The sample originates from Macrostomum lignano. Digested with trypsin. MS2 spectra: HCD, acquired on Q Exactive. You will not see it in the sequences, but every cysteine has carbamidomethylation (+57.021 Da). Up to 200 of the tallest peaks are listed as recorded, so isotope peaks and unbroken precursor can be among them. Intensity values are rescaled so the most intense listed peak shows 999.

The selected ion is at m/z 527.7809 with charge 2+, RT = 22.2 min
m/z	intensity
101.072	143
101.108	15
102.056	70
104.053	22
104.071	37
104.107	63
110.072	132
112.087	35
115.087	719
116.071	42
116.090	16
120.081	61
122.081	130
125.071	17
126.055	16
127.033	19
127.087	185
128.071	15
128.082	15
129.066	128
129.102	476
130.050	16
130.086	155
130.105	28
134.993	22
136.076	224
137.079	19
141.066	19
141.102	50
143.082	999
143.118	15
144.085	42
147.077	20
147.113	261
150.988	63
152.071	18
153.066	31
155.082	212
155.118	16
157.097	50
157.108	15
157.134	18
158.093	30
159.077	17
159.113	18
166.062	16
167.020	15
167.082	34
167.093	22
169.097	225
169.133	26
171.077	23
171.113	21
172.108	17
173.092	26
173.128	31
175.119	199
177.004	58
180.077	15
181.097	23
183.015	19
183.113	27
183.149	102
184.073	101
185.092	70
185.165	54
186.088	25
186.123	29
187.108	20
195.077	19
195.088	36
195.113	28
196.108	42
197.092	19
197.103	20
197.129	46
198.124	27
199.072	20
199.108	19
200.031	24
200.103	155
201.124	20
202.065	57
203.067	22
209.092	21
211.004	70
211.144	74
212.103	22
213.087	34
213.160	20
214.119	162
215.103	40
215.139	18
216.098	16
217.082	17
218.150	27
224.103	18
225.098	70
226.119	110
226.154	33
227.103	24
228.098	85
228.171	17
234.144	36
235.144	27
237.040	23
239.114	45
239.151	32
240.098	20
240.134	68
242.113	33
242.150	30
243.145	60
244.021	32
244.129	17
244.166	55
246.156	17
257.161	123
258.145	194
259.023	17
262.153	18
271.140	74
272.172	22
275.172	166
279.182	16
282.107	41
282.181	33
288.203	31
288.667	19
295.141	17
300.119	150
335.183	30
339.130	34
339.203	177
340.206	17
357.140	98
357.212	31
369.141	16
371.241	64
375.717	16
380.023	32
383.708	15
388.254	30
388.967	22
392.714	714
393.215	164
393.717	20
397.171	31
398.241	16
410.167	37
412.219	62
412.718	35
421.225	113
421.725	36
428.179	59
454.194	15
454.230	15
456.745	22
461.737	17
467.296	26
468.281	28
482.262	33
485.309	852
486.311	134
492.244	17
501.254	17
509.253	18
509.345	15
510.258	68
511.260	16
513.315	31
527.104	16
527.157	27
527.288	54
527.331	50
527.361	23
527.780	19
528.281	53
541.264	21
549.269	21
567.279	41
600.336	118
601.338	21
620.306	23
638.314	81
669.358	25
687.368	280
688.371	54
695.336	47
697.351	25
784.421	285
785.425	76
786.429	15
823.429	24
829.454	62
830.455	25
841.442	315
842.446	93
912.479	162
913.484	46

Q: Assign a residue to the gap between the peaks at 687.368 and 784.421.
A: The difference is 97.053, which corresponds to proline (P), residue mass 97.053.

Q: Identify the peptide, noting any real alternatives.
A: {"AAAGPSDPIQK": "very strong"}

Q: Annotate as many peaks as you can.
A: 147.113 y1 | 275.172 y2 | 388.254 y3 | 485.309 y4 | 600.336 y5 | 687.368 y6 | 784.421 y7 | 392.714 y7^2+ | 841.442 y8 | 421.225 y8^2+ | 912.479 y9 | 456.745 y9^2+ | 143.082 b2 | 214.119 b3 | 271.140 b4 | 129.102 y1-H2O | 130.086 y1-NH3 | 257.161 y2-H2O | 258.145 y2-NH3 | 467.296 y4-H2O | 468.281 y4-NH3 | 669.358 y6-H2O | 335.183 y6-H2O^2+ | 383.708 y7-H2O^2+ | 823.429 y8-H2O | 412.219 y8-H2O^2+ | 125.071 b2-H2O | 196.108 b3-H2O | 115.087 a2 | 186.123 a3 | 243.145 a4 | 527.780 precursor^2+ | 127.087 internal GP-CO | 129.066 internal AG | 155.082 internal GP | 157.097 internal PS-CO | 167.082 internal PS-H2O | 183.149 internal PI-CO | 185.092 internal PS | 200.103 internal AAG | 203.067 internal SD | 211.144 internal PI | 213.087 internal DP | 224.103 internal GPS-H2O | 226.119 internal AGP | 242.113 internal GPS | 242.150 internal IQ | 282.107 internal PSD-H2O | 300.119 internal PSD | 339.203 internal PIQ | 357.140 internal GPSD | 397.171 internal PSDP | 454.230 internal DPIQ | 510.258 internal PSDPI | 638.314 internal PSDPIQ | 101.072 Imm-Q | 101.108 Imm-K | 116.090 a2 M+1 | 130.105 y1-H2O M+1 | 144.085 b2 M+1 | 340.206 internal PIQ M+1 | 393.215 y7^2+ M+1 | 393.717 y7^2+ M+2 | 412.718 y8-H2O^2+ M+1 | 421.725 y8^2+ M+1 | 486.311 y4 M+1 | 511.260 internal PSDPI M+1 | 601.338 y5 M+1 | 688.371 y6 M+1 | 785.425 y7 M+1 | 786.429 y7 M+2 | 842.446 y8 M+1 | 913.484 y9 M+1

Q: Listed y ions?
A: y1, y2, y3, y4, y5, y6, y7, y8 and y9.